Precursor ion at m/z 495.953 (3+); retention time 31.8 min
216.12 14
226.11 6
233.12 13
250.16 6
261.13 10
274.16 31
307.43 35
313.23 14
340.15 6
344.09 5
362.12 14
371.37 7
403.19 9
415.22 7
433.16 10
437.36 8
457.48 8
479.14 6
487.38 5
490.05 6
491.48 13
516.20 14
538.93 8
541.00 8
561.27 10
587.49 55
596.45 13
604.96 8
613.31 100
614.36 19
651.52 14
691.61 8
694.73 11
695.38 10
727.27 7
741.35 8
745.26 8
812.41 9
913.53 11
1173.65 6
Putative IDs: {"PSKPYTAKPLEVR": "99%"}
Elemental formula: C68H112N18O19
Theoretical neutral mass: 1484.8351 Da
Intensity explained: 70%
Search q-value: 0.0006
Source protein: Large ribosomal subunit protein uL16 (rplP, P14577)
Position in protein: 70-82
Organism: Bacillus subtilis
Order not fixed by the main ion series: V12-R13
Fragment matches:
* 274.16 = y_2
* 403.19 = y_3
* 516.20 = y_4
* 613.31 = y_5
* 307.43 = y_5^2+
* 741.35 = y_6
* 371.37 = y_6^2+
* 812.41 = y_7
* 913.53 = y_8
* 538.93 = y_9^2+
* 1173.65 = y_10
* 587.49 = y_10^2+
* 651.52 = y_11^2+
* 694.73 = y_12^2+
* 313.23 = b_3
* 745.26 = b_7
* 437.36 = b_8^2+
* 727.27 = b_7-H2O
* 362.12 = b_10^3+ or y_6-H2O^2+
* 490.05 = parent-H2O^3+
* 614.36 = y_5 isotope

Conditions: Sample: Bacillus subtilis subsp. subtilis NCIB 3610 = ATCC 6051 = DSM 10. Experimental condition: strain: NCIB 3610; material: pellicle biofilm cells; time: 28 h. Proteins were proteolysed with trypsin. Precursor fragmentation: HCD. MS2 resolution: low (0.5 m/z tolerance).